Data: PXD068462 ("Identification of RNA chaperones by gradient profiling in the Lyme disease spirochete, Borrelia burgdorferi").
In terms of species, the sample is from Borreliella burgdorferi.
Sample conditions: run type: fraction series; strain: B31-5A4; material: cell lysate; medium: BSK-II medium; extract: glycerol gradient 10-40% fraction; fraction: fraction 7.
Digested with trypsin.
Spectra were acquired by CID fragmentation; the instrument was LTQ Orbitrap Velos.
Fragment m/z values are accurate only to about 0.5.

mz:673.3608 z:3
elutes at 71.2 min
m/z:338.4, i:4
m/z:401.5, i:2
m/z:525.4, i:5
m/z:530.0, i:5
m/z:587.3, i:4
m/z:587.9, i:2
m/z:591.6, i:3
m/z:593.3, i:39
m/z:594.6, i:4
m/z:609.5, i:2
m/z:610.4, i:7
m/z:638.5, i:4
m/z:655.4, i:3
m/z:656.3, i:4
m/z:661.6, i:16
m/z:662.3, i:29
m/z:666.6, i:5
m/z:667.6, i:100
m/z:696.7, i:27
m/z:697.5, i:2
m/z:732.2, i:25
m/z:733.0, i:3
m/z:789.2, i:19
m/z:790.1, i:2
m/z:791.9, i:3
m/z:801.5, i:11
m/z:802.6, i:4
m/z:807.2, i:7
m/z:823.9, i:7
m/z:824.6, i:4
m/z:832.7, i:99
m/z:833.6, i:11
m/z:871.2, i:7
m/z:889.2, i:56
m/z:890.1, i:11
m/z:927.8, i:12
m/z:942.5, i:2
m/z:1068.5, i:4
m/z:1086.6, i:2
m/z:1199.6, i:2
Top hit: QIISNAGFEGSIYIHQIK, probability 0.99
Mods: none; Molecular formula: C92H144N24O27; Precursor mass error: -1.3 ppm; Bond coverage: 10 of 17; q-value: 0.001; Protein: Chaperonin GroEL (groEL, P0C923); Protein's organism: Borreliella burgdorferi
Peak identities: 525.4 y4, 638.5 y5, 801.5 y6, 530.0 y9++, 594.6 y10++, 696.7 y12++, 732.2 y13++, 789.2 y14++, 832.7 y15++, 889.2 y16++, 593.3 y16+++, 610.4 b6-NH3, 942.5 b9-H2O, 1086.6 b11-H2O, 1199.6 b12-H2O, 927.8 b17-H2O++, 667.6 prec-H2O+++, 802.6 y6 M+1